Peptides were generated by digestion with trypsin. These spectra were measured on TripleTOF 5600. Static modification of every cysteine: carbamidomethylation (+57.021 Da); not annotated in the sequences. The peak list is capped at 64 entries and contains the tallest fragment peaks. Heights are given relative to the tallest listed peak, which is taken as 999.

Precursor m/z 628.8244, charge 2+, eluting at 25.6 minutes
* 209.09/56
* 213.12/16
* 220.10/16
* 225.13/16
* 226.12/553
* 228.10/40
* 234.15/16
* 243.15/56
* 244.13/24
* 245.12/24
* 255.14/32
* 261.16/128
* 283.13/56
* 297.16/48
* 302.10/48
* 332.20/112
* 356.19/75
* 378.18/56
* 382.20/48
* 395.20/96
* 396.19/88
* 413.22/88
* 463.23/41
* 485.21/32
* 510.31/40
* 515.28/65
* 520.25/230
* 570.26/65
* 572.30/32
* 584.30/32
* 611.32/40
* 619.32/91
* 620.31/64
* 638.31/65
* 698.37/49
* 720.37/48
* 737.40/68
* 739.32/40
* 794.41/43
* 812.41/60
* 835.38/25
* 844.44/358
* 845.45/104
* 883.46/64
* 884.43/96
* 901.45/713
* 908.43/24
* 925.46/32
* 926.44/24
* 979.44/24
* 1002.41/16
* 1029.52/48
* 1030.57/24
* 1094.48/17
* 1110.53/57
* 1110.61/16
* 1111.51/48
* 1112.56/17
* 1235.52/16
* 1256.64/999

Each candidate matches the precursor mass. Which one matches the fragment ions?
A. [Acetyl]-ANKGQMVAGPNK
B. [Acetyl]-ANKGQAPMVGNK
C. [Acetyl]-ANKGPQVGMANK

Answer: C ([Acetyl]-ANKGPQVGMANK).

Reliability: 0.99
Fragment annotation:
- parent, 1256.64
- y9, 901.45
- int. PQ, 226.12
- y8, 844.44
- y5, 520.25
- y2, 261.16
- y3, 332.20
- b4-H2O, 395.20
- y9-NH3, 884.43
- y6, 619.32
- b4, 413.22
- b4-NH3, 396.19
- b3, 356.19
- b7, 737.40
- y10++, 515.28
- parent-NH3++, 620.31
- b11, 1110.53
- y2-H2O, 243.15
- b7-NH3, 720.37
- b8, 794.41
- y4, 463.23
- b2, 228.10
- y11++, 572.30
- b9, 925.46
- b9-NH3, 908.43